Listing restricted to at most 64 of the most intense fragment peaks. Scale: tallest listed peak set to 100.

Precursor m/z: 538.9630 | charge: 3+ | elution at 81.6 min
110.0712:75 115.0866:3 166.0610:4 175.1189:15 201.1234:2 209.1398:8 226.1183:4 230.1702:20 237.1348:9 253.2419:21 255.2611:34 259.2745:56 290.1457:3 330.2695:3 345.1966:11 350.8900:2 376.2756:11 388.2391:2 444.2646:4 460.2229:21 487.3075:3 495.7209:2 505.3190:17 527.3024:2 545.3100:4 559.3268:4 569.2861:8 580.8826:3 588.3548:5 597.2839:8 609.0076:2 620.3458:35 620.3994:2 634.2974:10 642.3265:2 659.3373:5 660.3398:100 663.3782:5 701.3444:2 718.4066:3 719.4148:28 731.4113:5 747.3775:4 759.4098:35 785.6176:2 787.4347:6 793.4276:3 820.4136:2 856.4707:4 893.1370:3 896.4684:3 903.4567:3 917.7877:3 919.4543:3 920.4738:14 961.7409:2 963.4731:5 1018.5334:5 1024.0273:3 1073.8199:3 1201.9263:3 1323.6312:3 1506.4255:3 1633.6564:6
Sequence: (tmt)-DVTDVHVDEK(tmt) - high, 99%
Modified residues: a TMT 6/10/11-plex tag on the N-terminus and a TMT 6/10/11-plex tag on K10
Precursor mass error: +0.3 ppm
Species: Mytilus galloprovincialis
Measured neutral mass: 1613.867 Da
Residues the ladder does not order: none
Ions assigned:
mz,ion
660.34,b4
110.07,imm(H)
620.35,y3
759.41,b5
719.41,y4
230.17,tag ion
505.32,y2
376.28,y1
345.20,b1
237.13,internal VH
209.14,internal VH-CO
731.41,a5
856.47,y5
444.26,b2
545.31,b3
487.31,y2-H2O
896.47,b6
642.33,b4-H2O
201.12,internal VT
527.30,b3-H2O

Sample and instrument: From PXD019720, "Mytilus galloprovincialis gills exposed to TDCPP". Organism(s): Mytilus galloprovincialis. The sample was digested using trypsin. Measurements were performed with LTQ Orbitrap Elite as the instrument.